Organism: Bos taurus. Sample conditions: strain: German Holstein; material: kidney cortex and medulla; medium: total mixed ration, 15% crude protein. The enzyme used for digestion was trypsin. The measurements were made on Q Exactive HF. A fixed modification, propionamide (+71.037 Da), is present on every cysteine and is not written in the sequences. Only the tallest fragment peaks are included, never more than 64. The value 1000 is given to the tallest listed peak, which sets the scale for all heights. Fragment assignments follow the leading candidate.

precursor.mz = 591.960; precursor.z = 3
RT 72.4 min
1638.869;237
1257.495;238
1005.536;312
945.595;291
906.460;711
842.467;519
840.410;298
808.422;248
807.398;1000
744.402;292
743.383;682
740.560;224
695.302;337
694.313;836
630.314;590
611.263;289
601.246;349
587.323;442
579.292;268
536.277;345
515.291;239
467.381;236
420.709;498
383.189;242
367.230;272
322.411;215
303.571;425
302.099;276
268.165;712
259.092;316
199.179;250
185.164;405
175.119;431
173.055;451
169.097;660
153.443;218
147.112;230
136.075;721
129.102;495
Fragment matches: [(175.119, "y1"), (579.292, "y5"), (694.313, "y6"), (807.398, "y7"), (906.460, "y8"), (1005.536, "y9"), (587.323, "y11²⁺"), (173.055, "b2"), (302.099, "b3"), (601.246, "b6"), (515.291, "y5-CH4SO"), (842.467, "y8-CH4SO"), (268.165, "int. GIP"), (367.230, "int. PAVV")]
Top candidate: GDEEGIPAVVIDM(+15.99)SGLR (99%)
Modified residues: oxidation on M13; Chemical formula: C74H124N20O28S; Calculated mass: 1772.8615 Da; Intensity explained: 43%; Cleavages seen: 9 of 16; Source protein: Lymphocyte cytosolic protein 1 (LCP1, A0A3Q1LSN0); Organism: Bos taurus; Measured neutral mass: 1772.858 Da; Residues the ladder does not order: G1-D2, E4-I6, P7-A8, M13-L16